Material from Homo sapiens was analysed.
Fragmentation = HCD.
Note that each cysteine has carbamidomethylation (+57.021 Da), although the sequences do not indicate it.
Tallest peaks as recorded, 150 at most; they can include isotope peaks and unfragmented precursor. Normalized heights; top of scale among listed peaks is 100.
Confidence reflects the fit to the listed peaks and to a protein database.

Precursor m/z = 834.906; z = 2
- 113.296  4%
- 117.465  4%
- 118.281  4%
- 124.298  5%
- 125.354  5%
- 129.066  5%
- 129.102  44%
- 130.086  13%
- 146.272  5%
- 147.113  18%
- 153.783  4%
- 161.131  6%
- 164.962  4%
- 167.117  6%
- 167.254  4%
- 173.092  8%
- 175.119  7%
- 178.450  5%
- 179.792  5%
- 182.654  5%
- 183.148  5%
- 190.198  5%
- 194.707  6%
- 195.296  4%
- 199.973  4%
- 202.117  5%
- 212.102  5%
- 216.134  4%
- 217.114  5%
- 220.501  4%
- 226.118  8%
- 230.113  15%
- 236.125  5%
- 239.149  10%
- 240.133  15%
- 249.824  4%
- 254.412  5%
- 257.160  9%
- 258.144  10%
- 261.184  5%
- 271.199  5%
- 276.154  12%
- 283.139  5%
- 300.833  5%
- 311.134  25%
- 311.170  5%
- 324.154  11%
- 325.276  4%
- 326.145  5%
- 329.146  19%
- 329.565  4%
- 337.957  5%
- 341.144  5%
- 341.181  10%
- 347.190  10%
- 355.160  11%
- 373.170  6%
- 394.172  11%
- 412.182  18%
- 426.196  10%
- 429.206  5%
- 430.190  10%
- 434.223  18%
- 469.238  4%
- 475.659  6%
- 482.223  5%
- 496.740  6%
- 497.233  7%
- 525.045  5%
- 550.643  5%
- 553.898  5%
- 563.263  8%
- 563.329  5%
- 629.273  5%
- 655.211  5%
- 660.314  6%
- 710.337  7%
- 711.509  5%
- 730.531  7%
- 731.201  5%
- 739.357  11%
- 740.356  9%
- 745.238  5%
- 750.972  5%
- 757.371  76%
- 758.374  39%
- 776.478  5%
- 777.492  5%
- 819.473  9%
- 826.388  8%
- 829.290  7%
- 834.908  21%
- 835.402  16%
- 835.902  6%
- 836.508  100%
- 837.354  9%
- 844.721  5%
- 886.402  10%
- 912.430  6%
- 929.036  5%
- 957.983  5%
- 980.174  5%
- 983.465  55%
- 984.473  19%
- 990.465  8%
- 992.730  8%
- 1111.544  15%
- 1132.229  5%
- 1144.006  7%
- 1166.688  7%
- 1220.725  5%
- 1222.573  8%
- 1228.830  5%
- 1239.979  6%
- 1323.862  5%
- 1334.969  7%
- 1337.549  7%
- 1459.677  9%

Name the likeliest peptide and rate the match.
EAQTQKPEPPESAEK
Confidence: almost certain, 99%

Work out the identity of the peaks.
- 757.371: y7+
- 983.465: y9+
- 129.102: y1-H2O+
- 758.374: y7+ M+1
- 311.134: b3-H2O+
- 834.908: prec++
- 984.473: y9+ M+1
- 329.146: b3+
- 147.113: y1+
- 412.182: b4-H2O+
- 434.223: y4+
- 835.402: prec++ M+1
- 1111.544: y10+
- 130.086: y1-NH3+
- 276.154: y2+
- 324.154: int(PEP)
- 739.357: y7-H2O+
- 347.190: y3+
- 430.190: b4+
- 886.402: y8+
- 258.144: y2-H2O+
- 740.356: y7-H2O+ M+1
- 1222.573: y11-NH3+
- 826.388: prec-NH3++
- 563.263: y5+
- 173.092: a2+
- 660.314: y6+
- 835.902: prec++ M+2
- 912.430: b8+
- 496.740: b9-NH3++
- 429.206: int(AQTQ)
- 482.223: int(PPESA)

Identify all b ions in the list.
b3, b4 and b8.